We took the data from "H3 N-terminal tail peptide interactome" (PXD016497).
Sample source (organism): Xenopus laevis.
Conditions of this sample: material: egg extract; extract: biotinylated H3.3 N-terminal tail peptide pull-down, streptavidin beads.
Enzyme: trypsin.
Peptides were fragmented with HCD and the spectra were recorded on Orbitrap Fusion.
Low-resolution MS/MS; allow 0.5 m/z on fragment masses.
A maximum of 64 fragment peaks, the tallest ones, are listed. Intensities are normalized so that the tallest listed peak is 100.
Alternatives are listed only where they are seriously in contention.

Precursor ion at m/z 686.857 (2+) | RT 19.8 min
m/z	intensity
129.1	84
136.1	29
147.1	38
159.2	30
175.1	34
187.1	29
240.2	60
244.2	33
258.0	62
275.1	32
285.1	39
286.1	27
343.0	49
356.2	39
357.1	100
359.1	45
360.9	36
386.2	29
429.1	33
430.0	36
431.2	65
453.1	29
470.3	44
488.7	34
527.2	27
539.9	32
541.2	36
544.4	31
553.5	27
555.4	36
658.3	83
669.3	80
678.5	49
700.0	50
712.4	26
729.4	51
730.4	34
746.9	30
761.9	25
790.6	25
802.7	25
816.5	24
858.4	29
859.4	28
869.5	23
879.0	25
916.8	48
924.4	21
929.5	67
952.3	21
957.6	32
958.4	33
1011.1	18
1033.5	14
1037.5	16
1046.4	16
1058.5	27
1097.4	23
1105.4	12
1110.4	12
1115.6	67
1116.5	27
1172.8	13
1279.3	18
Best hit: ASVGEAEAGLNVQK - very high, 99%
Modified residues: none; Calculated mass: 1371.6994 Da; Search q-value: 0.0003; Order not fixed by the main ion series: A1-S2, G9-V12
Marked peaks: 129.1 [y_1-H2O], 147.1 [y_1], 159.2 [b_2], 240.2 [b_3-H2O], 258.0 [b_3], 275.1 [y_2], 356.2 [y_3-H2O], 430.0 [y_8²⁺], 470.3 [y_4-H2O], 658.3 [y_6], 712.4 [y_7-NH3], 729.4 [y_7], 858.4 [y_8], 929.5 [y_9], 1058.5 [y_10], 1115.6 [y_11], 1116.5 [y_11 13C]